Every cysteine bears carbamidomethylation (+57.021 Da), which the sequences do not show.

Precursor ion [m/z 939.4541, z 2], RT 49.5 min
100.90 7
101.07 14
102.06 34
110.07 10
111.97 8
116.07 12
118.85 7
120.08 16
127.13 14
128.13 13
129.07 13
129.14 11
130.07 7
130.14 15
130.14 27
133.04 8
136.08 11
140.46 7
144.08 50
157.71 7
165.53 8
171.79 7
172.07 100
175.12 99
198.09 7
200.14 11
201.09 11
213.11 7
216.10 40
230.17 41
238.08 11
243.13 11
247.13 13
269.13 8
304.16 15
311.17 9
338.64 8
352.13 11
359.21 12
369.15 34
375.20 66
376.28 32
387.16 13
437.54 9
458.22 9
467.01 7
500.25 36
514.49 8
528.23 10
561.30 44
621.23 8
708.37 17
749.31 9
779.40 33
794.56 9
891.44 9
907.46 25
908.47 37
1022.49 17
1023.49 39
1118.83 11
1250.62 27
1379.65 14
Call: (+43.01)-QTNLENLDQAFSVAER - 99%
PTMs: carbamylation on the N-terminus | Chemical formula: C78H124N24O30 | Mass error: +1.1 ppm | Backbone bonds with an ion: 11 of 15 | Source protein: Plectin (PLEC, Q15149) | Species: Homo sapiens | Precursor neutral mass: 1876.894 Da | Order not shown by the fragments: T2-N3, E5-L7, S12-V13
Annotated peaks:
| m/z | ion |
|---|---|
| 101.07 | imm. Q |
| 102.06 | imm. E |
| 120.08 | imm. F |
| 144.08 | a1 |
| 172.07 | b1 |
| 175.12 | y1 |
| 198.09 | internal-TN-H2O |
| 201.09 | internal-AE |
| 216.10 | internal-TN |
| 243.13 | internal-LE |
| 304.16 | y2 |
| 369.15 | b3-H2O |
| 375.20 | y3 |
| 387.16 | b3 |
| 458.22 | internal-TNLE |
| 500.25 | b4 |
| 561.30 | y5 |
| 708.37 | y6 |
| 779.40 | y7 |
| 907.46 | y8 |
| 1022.49 | y9 |

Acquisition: Taxonomy: Homo sapiens. Sample conditions: strain: U1810; material: lung cancer cell line cells; time: 32 h after transfection; method: TMT-10plex, HiRIEF, Q Exactive. The protein sample was treated with trypsin for digestion. How were the ions fragmented? By HCD.